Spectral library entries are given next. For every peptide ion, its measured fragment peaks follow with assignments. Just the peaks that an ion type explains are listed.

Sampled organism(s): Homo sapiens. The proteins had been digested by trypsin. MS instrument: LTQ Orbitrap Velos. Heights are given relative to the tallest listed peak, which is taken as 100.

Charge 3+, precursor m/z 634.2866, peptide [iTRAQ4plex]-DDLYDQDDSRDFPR
112.087	4	immonium R-NH3
136.076	15	immonium Y
145.108	5	intact tag
158.092	5	y1-NH3
175.119	32	y1
255.145	14	y2-NH3
260.137	18	b1
272.172	16	y2
359.168	12	internal DSR
375.164	48	b2
389.204	100	y6²⁺
419.241	55	y3
446.717	27	y7²⁺
460.253	5	a3
474.193	5	internal DDSR
488.247	38	b3
506.235	5	internal SRDF
534.267	14	y4
559.256	8	y9-H2O²⁺
559.751	11	y9-NH3²⁺
568.260	38	y9²⁺
623.317	8	a4
625.774	6	y10²⁺
628.284	4	precursor-H2O³⁺
628.616	5	precursor-NH3³⁺
651.311	18	b4
707.306	9	y11²⁺
741.810	19	b11²⁺
760.378	5	y6-NH3
763.848	18	y12²⁺
766.339	32	b5
821.359	9	y13²⁺
875.402	3	y7-NH3
1124.451	6	b8
Match confidence: 0.99

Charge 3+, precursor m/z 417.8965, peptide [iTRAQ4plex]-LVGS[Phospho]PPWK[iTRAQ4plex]
145.108	16	intact tag
230.198	7	a1
258.194	22	b1
287.678	9	y3²⁺
291.215	100	y1
357.262	17	b2
460.268	9	y2-NH3
477.295	94	y2
483.305	28	b4-H3PO4
574.347	82	y3
580.359	8	b5-H3PO4
Match confidence: 0.99

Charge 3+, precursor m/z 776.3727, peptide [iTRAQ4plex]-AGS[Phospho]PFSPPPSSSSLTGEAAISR
157.097	3	internal SP-CO
167.118	4	internal PP-CO
175.119	8	y1
185.092	3	internal SP
195.113	4	internal PP
245.125	4	y2-NH3
262.151	11	y2
264.135	3	internal SPP-H2O
282.145	5	internal SPP
329.147	3	internal GEAA
342.190	62	b3-H3PO4
375.235	9	y3
379.198	9	internal SPPP
439.242	5	b4-H3PO4
446.272	11	y4
466.229	4	internal PPPSS
517.309	23	y5
646.353	11	y6
673.343	12	b6-H3PO4
681.850	3	y14²⁺
684.288	8	b5
703.374	55	y7
721.368	7	y15-H2O²⁺
730.374	25	y15²⁺
753.310	100	b6-H2O
769.897	3	y16-H2O²⁺
770.398	5	y16-H2O²⁺ 13C
771.318	7	b6
778.899	10	y16²⁺
804.422	57	y8
917.506	13	y9
1004.539	5	y10
1265.632	2	y13
1362.685	6	y14
Match confidence: 0.99

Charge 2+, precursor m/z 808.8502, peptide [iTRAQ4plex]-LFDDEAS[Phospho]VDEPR
112.087	3	immonium R-NH3
120.081	2	immonium F
145.108	33	intact tag
157.108	2	y1-H2O
158.092	7	y1-NH3
175.119	28	y1
230.198	10	a1
245.078	2	internal DE
254.161	4	y2-H2O
255.145	19	y2-NH3
258.194	15	b1
272.172	100	y2
377.268	1	a2
383.204	8	y3-H2O
401.215	15	y3
405.261	2	b2
516.241	3	y4
520.289	17	b3
615.310	3	y5
635.315	20	b4
684.331	2	y6-H3PO4
736.368	1	a5
755.370	7	y7-H3PO4
764.359	5	b5
884.414	8	y8-H3PO4
904.424	1	b7-H3PO4
999.438	3	y9-H3PO4
1261.534	3	y11-H3PO4
Match confidence: 0.99